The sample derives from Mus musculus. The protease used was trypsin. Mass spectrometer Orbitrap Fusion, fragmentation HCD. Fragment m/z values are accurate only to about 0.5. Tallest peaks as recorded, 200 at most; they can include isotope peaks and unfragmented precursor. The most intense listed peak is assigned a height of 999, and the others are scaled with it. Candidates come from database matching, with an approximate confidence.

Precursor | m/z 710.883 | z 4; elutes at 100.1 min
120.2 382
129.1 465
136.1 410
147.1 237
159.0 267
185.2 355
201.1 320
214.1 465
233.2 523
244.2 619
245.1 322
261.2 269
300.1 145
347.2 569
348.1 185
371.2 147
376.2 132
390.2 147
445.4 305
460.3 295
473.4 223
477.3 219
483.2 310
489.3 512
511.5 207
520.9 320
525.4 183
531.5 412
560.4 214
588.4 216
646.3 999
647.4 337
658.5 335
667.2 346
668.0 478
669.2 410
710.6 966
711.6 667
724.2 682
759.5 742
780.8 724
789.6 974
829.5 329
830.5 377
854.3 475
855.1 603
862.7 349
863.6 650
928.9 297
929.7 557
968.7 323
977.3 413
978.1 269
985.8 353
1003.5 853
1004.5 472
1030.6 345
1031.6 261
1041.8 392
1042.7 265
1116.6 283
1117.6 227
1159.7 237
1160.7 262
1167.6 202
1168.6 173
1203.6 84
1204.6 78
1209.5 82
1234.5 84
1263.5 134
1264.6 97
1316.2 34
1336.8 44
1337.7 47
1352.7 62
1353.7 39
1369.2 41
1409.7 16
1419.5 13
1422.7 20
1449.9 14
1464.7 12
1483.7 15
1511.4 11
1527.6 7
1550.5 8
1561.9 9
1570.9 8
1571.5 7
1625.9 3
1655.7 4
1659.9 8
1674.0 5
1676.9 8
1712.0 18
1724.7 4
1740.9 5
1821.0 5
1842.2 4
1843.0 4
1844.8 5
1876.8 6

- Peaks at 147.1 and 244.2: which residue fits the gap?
  The residue mass of proline (P) is 97.1, which matches the gap of 97.1.

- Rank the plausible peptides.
  QIFAEATLRHPSIIFIDELDALCPK
Match confidence: 0.99

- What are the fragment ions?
  F immonium = 120.2, y1-H2O = 129.1, y1 = 147.1, a2 = 214.1, y2 = 244.2, y3 = 347.2, b3-H2O = 371.2, y4 or b4 = 460.3, b13 3+ = 489.3, y5 = 531.5, y6 = 646.3, y6 isotope = 647.4, y7 = 759.5, b14 2+ = 789.6, b15 2+ = 862.7, b17 2+ = 977.3, y9 = 1003.5, y9 isotope = 1004.5, b9 = 1030.6, b9 isotope = 1031.6, b18 2+ = 1041.8, y10 = 1116.6, y10 isotope = 1117.6, b10 = 1167.6, b10 isotope = 1168.6, y11 = 1263.5

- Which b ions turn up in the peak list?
  b9, b10, b13, b14, b15, b17 and b18.

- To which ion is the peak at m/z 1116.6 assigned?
  m/z 1116.6, ion y10, the last 10 residues (IDELDALCPK), charge 1+.